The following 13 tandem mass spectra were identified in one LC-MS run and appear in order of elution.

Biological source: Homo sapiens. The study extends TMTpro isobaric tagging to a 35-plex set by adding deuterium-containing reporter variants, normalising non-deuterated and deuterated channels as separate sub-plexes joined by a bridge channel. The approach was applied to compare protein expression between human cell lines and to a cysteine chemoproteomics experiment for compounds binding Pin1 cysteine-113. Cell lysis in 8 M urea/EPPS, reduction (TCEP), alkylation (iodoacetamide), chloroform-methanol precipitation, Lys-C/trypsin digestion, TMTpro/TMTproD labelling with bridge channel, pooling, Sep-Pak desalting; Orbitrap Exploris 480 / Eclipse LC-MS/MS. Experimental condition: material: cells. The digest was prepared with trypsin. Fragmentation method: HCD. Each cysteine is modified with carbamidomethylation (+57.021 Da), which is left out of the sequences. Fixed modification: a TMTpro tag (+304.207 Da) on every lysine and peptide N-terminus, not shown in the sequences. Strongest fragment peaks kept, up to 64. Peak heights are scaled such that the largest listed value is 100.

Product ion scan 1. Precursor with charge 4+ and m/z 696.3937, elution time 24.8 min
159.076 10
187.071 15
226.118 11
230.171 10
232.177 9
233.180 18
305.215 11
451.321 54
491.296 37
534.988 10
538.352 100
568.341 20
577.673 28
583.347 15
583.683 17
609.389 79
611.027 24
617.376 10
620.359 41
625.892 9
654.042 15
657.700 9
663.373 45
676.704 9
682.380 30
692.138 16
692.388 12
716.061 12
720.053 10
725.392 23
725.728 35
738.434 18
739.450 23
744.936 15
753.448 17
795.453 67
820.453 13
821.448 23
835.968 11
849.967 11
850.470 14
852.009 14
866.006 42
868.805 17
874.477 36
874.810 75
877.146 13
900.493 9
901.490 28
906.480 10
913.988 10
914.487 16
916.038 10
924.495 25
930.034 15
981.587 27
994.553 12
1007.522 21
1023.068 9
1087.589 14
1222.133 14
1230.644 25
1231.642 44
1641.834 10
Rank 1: KEDLRPSAPQQEGEASK - near certain, 99%
Elemental formula: C101[13C]21H203N27[15N]6O39
Monoisotopic mass: 2781.5443 Da
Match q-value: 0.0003
Precursor neutral mass: 2781.546 Da
Order not fixed by the main ion series: K1-D3, L4-R5, P6-A8
Fragment ions: y1 at 451.321, y2 at 538.352, y3 at 609.389, y4 at 738.434, y5 at 795.453, y6 at 924.495, y14^2 at 901.490, b3 at 981.587, b3^2 at 491.296, b5^2 at 625.892, b8^2 at 753.448, b9^3 at 534.988, b10^2 at 866.006, b10^3 at 577.673, b11^2 at 930.034, b11^3 at 620.359, b12^2 at 994.553, b12^3 at 663.373, b13^2 at 1023.068, b13^3 at 682.380, b14^2 at 1087.589, b14^3 at 725.392, y6-18 at 906.480, b5-17^2 at 617.376, b8-17^2 at 744.936, precursor-17^4 at 692.138, int. SA at 159.076, int. EG at 187.071, int. PQ at 226.118, tag ion at 305.215, precursor-17^4 M+1 at 692.388, b14^3 M+1 at 725.728

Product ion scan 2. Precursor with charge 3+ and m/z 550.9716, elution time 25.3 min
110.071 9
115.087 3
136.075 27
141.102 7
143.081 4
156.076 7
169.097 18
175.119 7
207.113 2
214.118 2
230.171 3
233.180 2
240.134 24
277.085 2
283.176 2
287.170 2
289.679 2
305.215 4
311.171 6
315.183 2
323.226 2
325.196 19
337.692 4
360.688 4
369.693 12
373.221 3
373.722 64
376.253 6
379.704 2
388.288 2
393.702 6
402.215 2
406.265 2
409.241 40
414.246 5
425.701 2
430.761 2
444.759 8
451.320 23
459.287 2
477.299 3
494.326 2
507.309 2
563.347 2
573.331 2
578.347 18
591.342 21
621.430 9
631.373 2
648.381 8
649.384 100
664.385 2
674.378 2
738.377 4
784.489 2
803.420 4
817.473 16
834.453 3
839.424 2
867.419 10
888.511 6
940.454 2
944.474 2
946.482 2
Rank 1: ATNM[+15.9949]EYAVK - near certain, 99%
Elemental formula: C60[13C]14H121N13[15N]4O22S
Monoisotopic mass: 1649.8944 Da
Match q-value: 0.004
Precursor neutral mass: 1649.893 Da
Order not fixed by the main ion series: A7-V8
Fragment ions: y1 at 451.320, y3 at 621.430, y4 at 784.489, b1 at 376.253, b2 at 477.299, b3 at 591.342, b4 at 738.377, b5 at 867.419, b2-18 at 459.287, b3-18 at 573.331, b4-64 at 674.378, b5-64 at 803.420, a3 at 563.347, a5 at 839.424, immonium Y at 136.075, tag ion at 305.215

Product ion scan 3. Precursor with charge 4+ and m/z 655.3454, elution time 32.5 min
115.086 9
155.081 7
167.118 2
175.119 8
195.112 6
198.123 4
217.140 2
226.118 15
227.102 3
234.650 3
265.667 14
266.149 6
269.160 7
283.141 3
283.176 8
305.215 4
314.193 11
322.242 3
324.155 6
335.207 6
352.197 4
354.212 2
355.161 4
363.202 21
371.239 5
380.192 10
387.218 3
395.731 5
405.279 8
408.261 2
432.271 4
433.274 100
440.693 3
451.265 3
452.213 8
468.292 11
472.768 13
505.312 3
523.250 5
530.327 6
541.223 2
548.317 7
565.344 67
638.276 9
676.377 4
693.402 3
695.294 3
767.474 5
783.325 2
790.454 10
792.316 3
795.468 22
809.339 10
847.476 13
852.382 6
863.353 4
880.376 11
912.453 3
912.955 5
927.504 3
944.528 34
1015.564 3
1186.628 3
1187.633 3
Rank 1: QPPPAPPEQADGNAPGPQPPPVR - near certain, 99%
Elemental formula: C110[13C]7H181N31[15N]2O35
Monoisotopic mass: 2617.3573 Da
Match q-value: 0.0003
Precursor neutral mass: 2617.352 Da
Order not fixed by the main ion series: P3-A5, P6-D11, G12-N13, P21-V22
Fragment ions: y1 at 175.119, y3 at 371.239, y4 at 468.292, y4^2 at 234.650, y5 at 565.344, y5^2 at 283.176, y6 at 693.402, y7 at 790.454, y7^2 at 395.731, y8 at 847.476, y9 at 944.528, y9^2 at 472.768, y10 at 1015.564, y12 at 1186.628, y18^2 at 912.453, b1 at 433.274, b2 at 530.327, b5 at 795.468, y3-17 at 354.212, y4-17 at 451.265, y5-17 at 548.317, y6-17 at 676.377, y7-17^2 at 387.218, y9-17 at 927.504, a1 at 405.279, a5 at 767.474, int. PG at 155.081, int. PP-28 at 167.118, int. PP at 195.112, int. PQ-28 at 198.123, int. PQ at 226.118, int. PE at 227.102, int. PPA at 266.149, int. NAP at 283.141, int. PPE at 324.155, int. PEQ at 355.161, int. PPPA at 363.202, int. PGPQ at 380.192, int. PPEQ at 452.213, int. PPEQA at 523.250, int. PEQAD at 541.223, int. PPEQAD at 638.276, tag ion at 305.215, y18^2 M+1 at 912.955, y12 M+1 at 1187.633

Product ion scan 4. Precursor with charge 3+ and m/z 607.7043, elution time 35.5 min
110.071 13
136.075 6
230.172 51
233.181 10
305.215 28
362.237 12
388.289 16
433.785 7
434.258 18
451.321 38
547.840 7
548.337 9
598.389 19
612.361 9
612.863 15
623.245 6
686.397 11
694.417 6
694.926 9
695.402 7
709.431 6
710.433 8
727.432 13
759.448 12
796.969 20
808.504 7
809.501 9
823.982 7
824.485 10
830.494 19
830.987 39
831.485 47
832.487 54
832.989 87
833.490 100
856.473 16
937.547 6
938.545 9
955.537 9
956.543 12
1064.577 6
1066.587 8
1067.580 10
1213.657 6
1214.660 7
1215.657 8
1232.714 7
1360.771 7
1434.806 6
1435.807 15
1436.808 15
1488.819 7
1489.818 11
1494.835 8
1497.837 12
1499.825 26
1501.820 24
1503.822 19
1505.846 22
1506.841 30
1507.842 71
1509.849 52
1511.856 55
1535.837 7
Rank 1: EKVEEFK - very likely, 90%
Elemental formula: C65[13C]21H140N12[15N]6O23
Monoisotopic mass: 1820.0865 Da
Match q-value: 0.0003
Precursor neutral mass: 1820.091 Da
Order not fixed by the main ion series: none
Fragment ions: y1 at 451.321, y2 at 598.389, y3 at 727.432, y4 at 856.473, y5 at 955.537, b1 at 434.258, b2^2 at 433.785, b4^2 at 547.840, b5^2 at 612.361, tag ion at 305.215, b4^2 M+1 at 548.337

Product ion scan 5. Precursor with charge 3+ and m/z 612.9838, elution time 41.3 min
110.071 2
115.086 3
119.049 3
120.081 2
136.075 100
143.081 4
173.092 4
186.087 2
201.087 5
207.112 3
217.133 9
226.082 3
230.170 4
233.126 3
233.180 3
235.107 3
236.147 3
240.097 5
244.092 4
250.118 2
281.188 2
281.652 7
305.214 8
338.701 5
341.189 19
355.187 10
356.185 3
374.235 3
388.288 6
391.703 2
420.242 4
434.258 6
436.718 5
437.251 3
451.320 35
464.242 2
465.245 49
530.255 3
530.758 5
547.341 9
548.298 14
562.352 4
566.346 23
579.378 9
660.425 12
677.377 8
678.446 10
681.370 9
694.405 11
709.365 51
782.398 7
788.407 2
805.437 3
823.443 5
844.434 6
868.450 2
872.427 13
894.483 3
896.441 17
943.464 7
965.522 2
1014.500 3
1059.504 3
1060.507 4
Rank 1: CPFYAAEQDK - near certain, 99%
Elemental formula: C70[13C]14H127N15[15N]4O24S
Monoisotopic mass: 1835.9373 Da
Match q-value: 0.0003
Precursor neutral mass: 1835.930 Da
Order not fixed by the main ion series: P2-F3
Fragment ions: y1 at 451.320, y2 at 566.346, y3 at 694.405, y4 at 823.443, y5 at 894.483, y6 at 965.522, b1 at 465.245, b3 at 709.365, b4 at 872.427, b5 at 943.464, b6 at 1014.500, y3-17 at 677.377, y3-18^2 at 338.701, y4-18 at 805.437, a1 at 437.251, a3 at 681.370, a4 at 844.434, int. AA-28 at 115.086, int. AA at 143.081, int. AE-28 at 173.092, int. AE at 201.087, int. YA-28 at 207.112, int. YA at 235.107, int. QD at 244.092, immonium F at 120.081, immonium Y at 136.075, tag ion at 305.214

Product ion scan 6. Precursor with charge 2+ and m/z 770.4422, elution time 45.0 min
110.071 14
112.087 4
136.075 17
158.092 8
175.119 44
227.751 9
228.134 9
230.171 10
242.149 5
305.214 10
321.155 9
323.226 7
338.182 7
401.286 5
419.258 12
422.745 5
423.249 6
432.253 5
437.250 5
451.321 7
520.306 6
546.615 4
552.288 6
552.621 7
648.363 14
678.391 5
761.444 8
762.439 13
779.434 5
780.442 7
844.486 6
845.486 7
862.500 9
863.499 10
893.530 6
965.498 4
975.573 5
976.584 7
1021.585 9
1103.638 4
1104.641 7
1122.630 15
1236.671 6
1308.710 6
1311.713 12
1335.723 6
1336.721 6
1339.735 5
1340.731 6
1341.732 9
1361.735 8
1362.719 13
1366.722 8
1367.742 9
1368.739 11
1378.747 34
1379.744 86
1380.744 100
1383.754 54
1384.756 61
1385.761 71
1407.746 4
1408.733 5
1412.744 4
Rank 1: NTQLTLQVYR - near certain, 99%
Elemental formula: C62[13C]7H115N17[15N]2O20
Monoisotopic mass: 1538.8741 Da
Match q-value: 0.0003
Precursor neutral mass: 1538.870 Da
Order not fixed by the main ion series: none
Fragment ions: y1 at 175.119, y2 at 338.182, y3 at 437.250, y5 at 678.391, y6 at 779.434, b1 at 419.258, b2 at 520.306, b3 at 648.363, b4 at 761.444, b5 at 862.500, b6 at 975.573, b7 at 1103.638, y1-17 at 158.092, y2-17 at 321.155, b5-18 at 844.486, immonium R-17 at 112.087, immonium Y at 136.075, tag ion at 305.214, b5-18 M+1 at 845.486, b5 M+1 at 863.499

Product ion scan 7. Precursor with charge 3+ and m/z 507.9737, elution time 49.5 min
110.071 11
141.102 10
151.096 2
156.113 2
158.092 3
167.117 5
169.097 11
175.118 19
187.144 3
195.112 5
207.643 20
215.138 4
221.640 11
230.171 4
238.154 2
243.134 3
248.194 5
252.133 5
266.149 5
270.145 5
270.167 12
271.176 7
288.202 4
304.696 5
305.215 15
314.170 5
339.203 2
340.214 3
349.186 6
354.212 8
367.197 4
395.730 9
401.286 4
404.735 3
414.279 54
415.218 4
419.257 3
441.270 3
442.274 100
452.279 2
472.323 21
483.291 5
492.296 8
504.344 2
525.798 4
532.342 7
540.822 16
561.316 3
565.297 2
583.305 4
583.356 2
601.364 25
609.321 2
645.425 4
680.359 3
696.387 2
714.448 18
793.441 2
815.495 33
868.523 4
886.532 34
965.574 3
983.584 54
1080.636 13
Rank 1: HPPATLEAIIR - near certain, 99%
Elemental formula: C63[13C]7H117N17[15N]2O18
Monoisotopic mass: 1520.9000 Da
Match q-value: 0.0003
Precursor neutral mass: 1520.899 Da
Order not fixed by the main ion series: none
Fragment ions: y1 at 175.118, y2 at 288.202, y3 at 401.286, y4 at 472.323, y5 at 601.364, y6 at 714.448, y7 at 815.495, y8 at 886.532, y9 at 983.584, y9^2 at 492.296, y10 at 1080.636, y10^2 at 540.822, b1 at 442.274, b1^2 at 221.640, b2^2 at 270.167, b4^2 at 354.212, b5^2 at 404.735, b7^2 at 525.798, b8^2 at 561.316, y1-17 at 158.092, y2-17 at 271.176, y5-18 at 583.356, y8-18 at 868.523, y9-18 at 965.574, y9-18^2 at 483.291, b5-18^2 at 395.730, a1 at 414.279, int. PA-28 at 141.102, int. PP-28 at 167.117, int. PA at 169.097, int. TL-28 at 187.144, int. PP at 195.112, int. TL at 215.138, int. LE at 243.134, int. PAT-18 at 252.133, int. PPA at 266.149, int. PAT at 270.145, int. LEA at 314.170, int. PPAT at 367.197, int. ATLE at 415.218, int. PATLEA at 583.305, int. PPATLE at 609.321, immonium H at 110.071, tag ion at 305.215

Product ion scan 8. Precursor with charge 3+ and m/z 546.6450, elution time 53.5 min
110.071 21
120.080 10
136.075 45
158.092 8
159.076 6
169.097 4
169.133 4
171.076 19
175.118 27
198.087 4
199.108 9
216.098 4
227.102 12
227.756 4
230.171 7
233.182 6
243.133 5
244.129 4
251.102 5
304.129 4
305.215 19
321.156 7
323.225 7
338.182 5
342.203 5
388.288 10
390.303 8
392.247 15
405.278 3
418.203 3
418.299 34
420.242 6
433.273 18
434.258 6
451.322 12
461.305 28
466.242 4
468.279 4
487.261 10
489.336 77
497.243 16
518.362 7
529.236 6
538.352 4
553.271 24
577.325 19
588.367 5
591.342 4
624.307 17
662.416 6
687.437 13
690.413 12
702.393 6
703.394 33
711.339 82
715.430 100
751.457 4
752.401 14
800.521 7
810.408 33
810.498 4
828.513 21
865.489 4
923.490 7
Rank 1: LAPEIVSASQYR - near certain, 99%
Elemental formula: C67[13C]7H121N17[15N]2O22
Monoisotopic mass: 1636.9109 Da
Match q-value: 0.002
Precursor neutral mass: 1636.913 Da
Order not fixed by the main ion series: P3-E4
Fragment ions: y1 at 175.118, y2 at 338.182, y3 at 466.242, y4 at 553.271, y5 at 624.307, y6 at 711.339, y7 at 810.408, y8 at 923.490, b1 at 418.299, b2 at 489.336, b4 at 715.430, b5 at 828.513, y1-17 at 158.092, y2-17 at 321.156, b5-18 at 810.498, a1 at 390.303, a4 at 687.437, a5 at 800.521, int. SA at 159.076, int. AP at 169.097, int. SQ-18 at 198.087, int. PE-28 at 199.108, int. SQ at 216.098, int. PE at 227.102, int. EI at 243.133, int. EIV at 342.203, immonium Y at 136.075, tag ion at 305.215

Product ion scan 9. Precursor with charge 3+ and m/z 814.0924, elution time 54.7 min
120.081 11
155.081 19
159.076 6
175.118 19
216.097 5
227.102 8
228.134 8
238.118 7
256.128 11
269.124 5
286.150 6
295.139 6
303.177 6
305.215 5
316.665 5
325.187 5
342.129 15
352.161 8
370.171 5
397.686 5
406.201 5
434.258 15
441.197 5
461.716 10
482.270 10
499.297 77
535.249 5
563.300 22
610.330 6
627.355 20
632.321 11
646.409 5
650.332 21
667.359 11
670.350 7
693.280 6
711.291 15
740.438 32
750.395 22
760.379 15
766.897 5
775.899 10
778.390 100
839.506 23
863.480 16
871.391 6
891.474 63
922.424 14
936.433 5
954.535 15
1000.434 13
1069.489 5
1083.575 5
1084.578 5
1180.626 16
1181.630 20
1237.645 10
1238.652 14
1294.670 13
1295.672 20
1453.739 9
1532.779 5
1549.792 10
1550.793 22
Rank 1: EESQLPGTGGPEDVLQPVQR - near certain, 99%
Elemental formula: C98[13C]7H171N27[15N]2O37
Monoisotopic mass: 2439.2566 Da
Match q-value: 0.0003
Precursor neutral mass: 2439.255 Da
Order not fixed by the main ion series: P6-T8, P17-V18
Fragment ions: y1 at 175.118, y2 at 303.177, y4 at 499.297, y5 at 627.355, y6 at 740.438, y7 at 839.506, y8 at 954.535, y9 at 1083.575, y10 at 1180.626, y11 at 1237.645, y12 at 1294.670, y15 at 1549.792, b1 at 434.258, b2 at 563.300, b3 at 650.332, b4 at 778.390, b5 at 891.474, y2-17 at 286.150, y4-17 at 482.270, y5-17 at 610.330, b3-18 at 632.321, b4-18 at 760.379, a4 at 750.395, a5 at 863.480, int. PG at 155.081, int. GT at 159.076, int. SQ at 216.097, int. PE at 227.102, int. VQ at 228.134, int. PGT-18 at 238.118, int. PGT at 256.128, int. QPV at 325.187, int. PED at 342.129, int. PGTGG at 370.171, int. PEDV at 441.197, tag ion at 305.215, y9 M+1 at 1084.578, y10 M+1 at 1181.630, y11 M+1 at 1238.652, y12 M+1 at 1295.672

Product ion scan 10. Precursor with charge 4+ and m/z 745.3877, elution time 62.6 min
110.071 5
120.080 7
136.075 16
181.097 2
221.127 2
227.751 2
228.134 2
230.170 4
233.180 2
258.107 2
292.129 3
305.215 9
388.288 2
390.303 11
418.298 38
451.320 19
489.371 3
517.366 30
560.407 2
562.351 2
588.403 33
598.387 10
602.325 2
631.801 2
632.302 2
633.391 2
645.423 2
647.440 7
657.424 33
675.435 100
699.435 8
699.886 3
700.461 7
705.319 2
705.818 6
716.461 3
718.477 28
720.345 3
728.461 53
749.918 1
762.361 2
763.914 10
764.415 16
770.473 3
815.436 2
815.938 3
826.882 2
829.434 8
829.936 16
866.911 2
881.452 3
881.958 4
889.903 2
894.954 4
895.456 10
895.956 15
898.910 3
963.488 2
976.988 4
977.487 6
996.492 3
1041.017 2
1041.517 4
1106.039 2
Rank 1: INQEEQRPVQMMYQEATFK - near certain, 99%
Elemental formula: C118[13C]14H210N30[15N]4O39S2
Monoisotopic mass: 2977.5287 Da
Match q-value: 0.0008
Precursor neutral mass: 2977.522 Da
Order not fixed by the main ion series: N2-V9, Y13-E15
Fragment ions: y1 at 451.320, y2 at 598.387, y3 at 699.435, y4 at 770.473, b1 at 418.298, b9^2 at 699.886, b10^2 at 763.914, b11^2 at 829.434, b12^2 at 894.954, a1 at 390.303, immonium F at 120.080, immonium Y at 136.075, tag ion at 305.215, b10^2 M+1 at 764.415

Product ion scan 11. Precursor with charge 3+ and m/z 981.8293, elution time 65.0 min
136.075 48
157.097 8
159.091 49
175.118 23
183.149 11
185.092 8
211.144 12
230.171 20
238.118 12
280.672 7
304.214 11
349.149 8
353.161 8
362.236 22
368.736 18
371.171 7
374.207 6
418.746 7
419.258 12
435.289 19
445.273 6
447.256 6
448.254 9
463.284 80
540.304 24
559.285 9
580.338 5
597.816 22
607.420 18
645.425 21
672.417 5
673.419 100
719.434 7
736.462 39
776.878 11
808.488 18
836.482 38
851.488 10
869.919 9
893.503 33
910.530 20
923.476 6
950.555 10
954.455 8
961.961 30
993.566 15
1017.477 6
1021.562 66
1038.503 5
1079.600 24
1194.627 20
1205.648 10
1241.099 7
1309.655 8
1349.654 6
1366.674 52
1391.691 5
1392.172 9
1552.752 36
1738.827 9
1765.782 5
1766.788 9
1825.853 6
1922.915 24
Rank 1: GTPLYGQPSWWGDDEVDEKR - near certain, 99%
Elemental formula: C120[13C]14H197N29[15N]4O41
Monoisotopic mass: 2942.4696 Da
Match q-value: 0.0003
Precursor neutral mass: 2942.466 Da
Order not fixed by the main ion series: P3-L4
Fragment ions: y1 at 175.118, y2 at 607.420, y2^2 at 304.214, y3 at 736.462, y3^2 at 368.736, y4 at 851.488, y5 at 950.555, y6 at 1079.600, y6^2 at 540.304, y7 at 1194.627, y7^2 at 597.816, y8 at 1309.655, y9 at 1366.674, y10 at 1552.752, y10^2 at 776.878, y11 at 1738.827, y11^2 at 869.919, y12 at 1825.853, y13 at 1922.915, y13^2 at 961.961, y18^2 at 1241.099, b1 at 362.236, b2 at 463.284, b4 at 673.419, b5 at 836.482, b6 at 893.503, b7 at 1021.562, b9 at 1205.648, y3-17 at 719.434, y9-17 at 1349.654, y14-17^2 at 1017.477, b2-18 at 445.273, a2 at 435.289, a4 at 645.425, a5 at 808.488, a7 at 993.566, int. PS-28 at 157.097, int. PL-28 at 183.149, int. PS at 185.092, int. PL at 211.144, int. YGQ at 349.149, int. PSW-18 at 353.161, int. PSW at 371.171, int. PLY at 374.207, int. PLYGQ at 559.285, immonium Y at 136.075, immonium W at 159.091

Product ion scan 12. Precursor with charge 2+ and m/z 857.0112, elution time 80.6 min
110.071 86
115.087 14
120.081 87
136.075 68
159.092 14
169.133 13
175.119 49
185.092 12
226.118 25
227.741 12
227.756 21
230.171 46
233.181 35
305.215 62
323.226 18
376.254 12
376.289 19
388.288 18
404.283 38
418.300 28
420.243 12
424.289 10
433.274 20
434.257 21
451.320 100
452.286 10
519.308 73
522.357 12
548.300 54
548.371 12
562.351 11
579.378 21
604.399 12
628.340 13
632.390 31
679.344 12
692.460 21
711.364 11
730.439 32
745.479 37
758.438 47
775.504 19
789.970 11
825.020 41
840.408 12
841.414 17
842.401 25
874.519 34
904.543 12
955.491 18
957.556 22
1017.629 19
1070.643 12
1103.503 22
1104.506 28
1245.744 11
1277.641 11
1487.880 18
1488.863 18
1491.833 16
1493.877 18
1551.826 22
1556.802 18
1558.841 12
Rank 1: VDILEM[+15.9949]LQK - near certain, 99%
Elemental formula: C64[13C]14H135N13[15N]4O22S
Monoisotopic mass: 1712.0039 Da
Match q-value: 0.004
Precursor neutral mass: 1712.008 Da
Order not fixed by the main ion series: none
Fragment ions: y1 at 451.320, y2 at 579.378, y3 at 692.460, b1 at 404.283, b2 at 519.308, b3 at 632.390, b4 at 745.479, b5 at 874.519, y2-17 at 562.351, y4-64 at 775.504, y5-64 at 904.543, y6-64 at 1017.629, b6-64 at 957.556, b7-64 at 1070.643, a1 at 376.289, a3 at 604.399, tag ion at 305.215

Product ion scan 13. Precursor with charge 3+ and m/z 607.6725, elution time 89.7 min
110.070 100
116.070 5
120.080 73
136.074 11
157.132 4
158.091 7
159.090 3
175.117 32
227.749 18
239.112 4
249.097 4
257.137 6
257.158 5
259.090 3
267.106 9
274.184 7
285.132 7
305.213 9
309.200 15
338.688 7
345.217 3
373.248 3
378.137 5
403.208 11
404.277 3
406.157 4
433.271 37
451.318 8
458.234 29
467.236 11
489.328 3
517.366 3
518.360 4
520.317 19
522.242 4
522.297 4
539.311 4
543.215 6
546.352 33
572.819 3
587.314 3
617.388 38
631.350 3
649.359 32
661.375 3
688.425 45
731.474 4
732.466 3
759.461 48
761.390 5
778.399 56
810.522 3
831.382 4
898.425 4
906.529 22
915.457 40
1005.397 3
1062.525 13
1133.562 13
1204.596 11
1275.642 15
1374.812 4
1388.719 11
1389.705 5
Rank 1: QLAAAFHEEFVVR - near certain, 99%
Elemental formula: C78[13C]7H130N20[15N]2O22
Monoisotopic mass: 1819.9906 Da
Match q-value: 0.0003
Precursor neutral mass: 1819.996 Da
Order not fixed by the main ion series: none
Fragment ions: y1 at 175.117, y2 at 274.184, y3 at 373.248, y4 at 520.317, y5 at 649.359, y6 at 778.399, y7 at 915.457, y7^2 at 458.234, y8 at 1062.525, y9 at 1133.562, y10 at 1204.596, y11 at 1275.642, y12 at 1388.719, b1 at 433.271, b2 at 546.352, b3 at 617.388, b4 at 688.425, b5 at 759.461, b6 at 906.529, b7^2 at 522.297, y1-17 at 158.091, y2-17 at 257.158, y5-18 at 631.350, y7-17 at 898.425, a2 at 518.360, int. HE-28 at 239.112, int. HE-18 at 249.097, int. FH-28 at 257.137, int. EE at 259.090, int. HE at 267.106, int. FH at 285.132, int. EEF at 406.157, int. FHEE at 543.215, immonium H at 110.070, immonium F at 120.080, tag ion at 305.213